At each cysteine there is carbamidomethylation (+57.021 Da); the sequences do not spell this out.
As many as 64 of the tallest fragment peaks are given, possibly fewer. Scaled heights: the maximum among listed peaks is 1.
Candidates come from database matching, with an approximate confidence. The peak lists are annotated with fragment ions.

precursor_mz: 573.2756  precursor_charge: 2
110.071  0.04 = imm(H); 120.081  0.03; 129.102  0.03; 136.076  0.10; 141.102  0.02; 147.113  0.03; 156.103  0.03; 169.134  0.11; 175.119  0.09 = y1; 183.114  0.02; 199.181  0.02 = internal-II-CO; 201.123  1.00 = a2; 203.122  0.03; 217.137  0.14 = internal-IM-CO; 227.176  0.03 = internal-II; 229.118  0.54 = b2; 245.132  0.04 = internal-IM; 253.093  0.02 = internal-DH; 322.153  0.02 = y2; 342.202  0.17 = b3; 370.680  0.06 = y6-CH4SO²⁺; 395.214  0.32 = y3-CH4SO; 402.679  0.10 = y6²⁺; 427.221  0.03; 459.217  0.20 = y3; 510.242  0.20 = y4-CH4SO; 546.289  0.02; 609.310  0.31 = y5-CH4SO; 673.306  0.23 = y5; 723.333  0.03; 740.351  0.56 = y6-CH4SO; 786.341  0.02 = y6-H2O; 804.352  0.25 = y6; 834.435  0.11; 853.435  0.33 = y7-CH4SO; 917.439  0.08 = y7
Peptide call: DIIMVDHM[Oxidation]R
Match probability: 99%
Also possible: none close
Modifications: oxidation on M8
Chemical formula: C47H80N14O15S2
Calculated monoisotopic mass: 1144.5369 Da
Error: -0.2 ppm
Order not fixed by the main ion series: D1-I2, V5-D6

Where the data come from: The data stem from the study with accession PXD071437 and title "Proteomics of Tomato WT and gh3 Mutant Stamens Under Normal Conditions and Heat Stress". Material from Solanum lycopersicum was analysed. The sample: strain: Micro-Tom; material: stamens from 10 mm floral buds. Cleaved with trypsin. Mass spectrometer used: Q Exactive.